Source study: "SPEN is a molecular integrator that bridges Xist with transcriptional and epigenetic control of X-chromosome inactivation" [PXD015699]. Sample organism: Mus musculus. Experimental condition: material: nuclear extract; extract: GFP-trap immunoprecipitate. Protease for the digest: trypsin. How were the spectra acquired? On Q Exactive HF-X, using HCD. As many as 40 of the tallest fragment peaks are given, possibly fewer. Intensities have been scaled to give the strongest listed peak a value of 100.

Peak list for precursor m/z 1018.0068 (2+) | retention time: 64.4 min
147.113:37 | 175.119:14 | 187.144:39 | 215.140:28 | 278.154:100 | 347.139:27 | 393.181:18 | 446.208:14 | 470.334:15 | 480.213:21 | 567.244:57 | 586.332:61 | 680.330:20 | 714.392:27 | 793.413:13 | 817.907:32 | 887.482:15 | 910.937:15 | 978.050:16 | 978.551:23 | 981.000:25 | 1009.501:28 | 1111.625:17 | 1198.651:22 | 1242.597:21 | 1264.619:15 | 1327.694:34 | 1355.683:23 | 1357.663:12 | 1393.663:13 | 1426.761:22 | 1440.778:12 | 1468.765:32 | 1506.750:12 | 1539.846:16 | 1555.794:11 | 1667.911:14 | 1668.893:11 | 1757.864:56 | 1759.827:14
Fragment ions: y1 +K = 147.113, y2 +M = 278.154, y3 +D = 393.181, y4 +S = 480.213, y5 +S = 567.244, y6 +L = 680.330, y7 +L = 793.413, y11 = 1264.619, y12 +E = 1393.663, y13 +L = 1506.750, y14^2 +Q = 817.907, y16^2 +AD = 910.937, b2 +TL = 215.140, b11 = 1242.597, b12 +L = 1355.683, b13 +L = 1468.765, b14 +S = 1555.794, b16 +SD = 1757.864, a2 = 187.144, a12 = 1327.694, a13 = 1440.778, precursor-NH3^2 = 1009.501
Best candidate: TLADQLEGREELLSSDMK (very high)
Modifications: none
Chemical formula: C84H143N23O33S
Calculated monoisotopic mass: 2033.9939 Da
Error: +2.5 ppm
Intensity explained: 63%
Bonds covered: 12 of 17
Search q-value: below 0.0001
Protein: Ribosomal oxygenase 2 (Riox2, Q8CD15)
Protein positions: 314-331
Neutral mass: 2033.999 Da